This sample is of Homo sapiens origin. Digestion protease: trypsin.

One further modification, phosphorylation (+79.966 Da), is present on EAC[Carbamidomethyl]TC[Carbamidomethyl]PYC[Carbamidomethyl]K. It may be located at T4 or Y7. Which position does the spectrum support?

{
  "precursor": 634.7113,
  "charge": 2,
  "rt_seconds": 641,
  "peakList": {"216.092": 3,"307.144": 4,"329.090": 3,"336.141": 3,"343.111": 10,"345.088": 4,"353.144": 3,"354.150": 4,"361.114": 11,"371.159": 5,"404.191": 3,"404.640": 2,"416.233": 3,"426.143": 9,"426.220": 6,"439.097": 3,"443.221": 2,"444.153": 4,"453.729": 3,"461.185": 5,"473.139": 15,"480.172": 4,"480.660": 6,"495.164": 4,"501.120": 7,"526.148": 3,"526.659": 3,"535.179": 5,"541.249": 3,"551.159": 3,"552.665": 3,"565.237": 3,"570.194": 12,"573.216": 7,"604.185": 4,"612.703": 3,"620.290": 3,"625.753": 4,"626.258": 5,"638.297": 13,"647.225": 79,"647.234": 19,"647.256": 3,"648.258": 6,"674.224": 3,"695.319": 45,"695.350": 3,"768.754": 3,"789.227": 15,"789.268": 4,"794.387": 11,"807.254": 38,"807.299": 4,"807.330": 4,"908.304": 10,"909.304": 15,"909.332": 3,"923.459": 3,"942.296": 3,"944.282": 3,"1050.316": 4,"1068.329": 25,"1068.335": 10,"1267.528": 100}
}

Y7 bears the modification, and the peptide is EAC[Carbamidomethyl]TC[Carbamidomethyl]PY[Phospho]C[Carbamidomethyl]K. Modification at Y7 explains y4 at 647.225 and y5 at 807.254; modification at T4 does not.

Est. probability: 0.99
Matched peaks: 307.144 (y2), 647.225 (y4), 807.254 (y5), 908.304 (y6), 1068.335 (y7), 570.194 (y8^2+), 361.114 (b3), 1050.316 (y7-H2O), 526.148 (y7-NH3^2+), 343.111 (b3-H2O), 444.153 (b4-H2O), 604.185 (b5-H2O), 944.282 (b7-H2O), 501.120 (internal C[Carbamidomethyl]PY[Phospho])